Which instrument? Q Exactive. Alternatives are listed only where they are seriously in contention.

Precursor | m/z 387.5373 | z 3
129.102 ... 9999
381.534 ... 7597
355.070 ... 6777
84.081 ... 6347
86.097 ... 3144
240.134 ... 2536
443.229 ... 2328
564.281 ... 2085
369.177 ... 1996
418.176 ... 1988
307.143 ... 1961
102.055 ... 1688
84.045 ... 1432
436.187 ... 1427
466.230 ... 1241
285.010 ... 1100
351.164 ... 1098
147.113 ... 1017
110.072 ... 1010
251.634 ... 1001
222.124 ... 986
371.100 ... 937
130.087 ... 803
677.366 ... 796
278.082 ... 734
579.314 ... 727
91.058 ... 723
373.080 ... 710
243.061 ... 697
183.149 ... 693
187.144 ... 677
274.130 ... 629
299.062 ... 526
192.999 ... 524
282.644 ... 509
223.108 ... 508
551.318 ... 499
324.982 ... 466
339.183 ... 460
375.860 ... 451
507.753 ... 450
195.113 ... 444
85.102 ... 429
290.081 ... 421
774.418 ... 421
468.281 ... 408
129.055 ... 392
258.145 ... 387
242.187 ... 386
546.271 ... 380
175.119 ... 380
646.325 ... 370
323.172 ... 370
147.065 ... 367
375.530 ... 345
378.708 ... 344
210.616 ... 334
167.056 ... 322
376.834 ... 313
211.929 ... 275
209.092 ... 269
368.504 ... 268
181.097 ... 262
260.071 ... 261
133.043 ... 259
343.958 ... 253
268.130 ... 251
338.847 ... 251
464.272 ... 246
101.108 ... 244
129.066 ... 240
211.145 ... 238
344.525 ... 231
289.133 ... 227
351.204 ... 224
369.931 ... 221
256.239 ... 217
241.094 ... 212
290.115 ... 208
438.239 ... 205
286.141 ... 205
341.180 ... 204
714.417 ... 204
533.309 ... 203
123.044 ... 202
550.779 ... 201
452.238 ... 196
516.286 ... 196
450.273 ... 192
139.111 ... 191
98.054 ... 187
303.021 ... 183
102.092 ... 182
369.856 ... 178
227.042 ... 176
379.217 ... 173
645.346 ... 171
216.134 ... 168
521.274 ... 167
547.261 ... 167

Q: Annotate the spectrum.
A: 147.11 is y1 | 307.14 is y2 | 436.19 is y3 | 564.28 is y4 | 282.64 is y4 2+ | 677.37 is y5 | 339.18 is y5 2+ | 774.42 is y6 | 452.24 is y7 2+ | 516.29 is y8 2+ | 344.53 is y8 3+ | 258.15 is b2 | 507.75 is b8 2+ | 129.10 is y1-H2O | 130.09 is y1-NH3 | 289.13 is y2-H2O | 290.12 is y2-NH3 | 418.18 is y3-H2O | 546.27 is y4-H2O | 547.26 is y4-NH3 | 274.13 is y4-NH3 2+ | 378.71 is y6-H2O 2+ | 443.23 is y7-H2O 2+ | 240.13 is b2-H2O | 369.18 is b3-H2O | 466.23 is b4-H2O | 579.31 is b5-H2O | 102.06 is a1 | 381.53 is precursor-H2O 3+ | 183.15 is PL-CO internal | 211.15 is PL internal | 242.19 is LK internal | 290.08 is EC(cam) internal | 468.28 is KEPL internal | 84.05 is imm(E-H2O) | 84.08 is imm(K-NH3) | 86.10 is imm(L/I) | 101.11 is imm(K) | 133.04 is imm(C(cam))

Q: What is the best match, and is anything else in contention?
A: {"EKEPLKEC(cam)K": "99%"}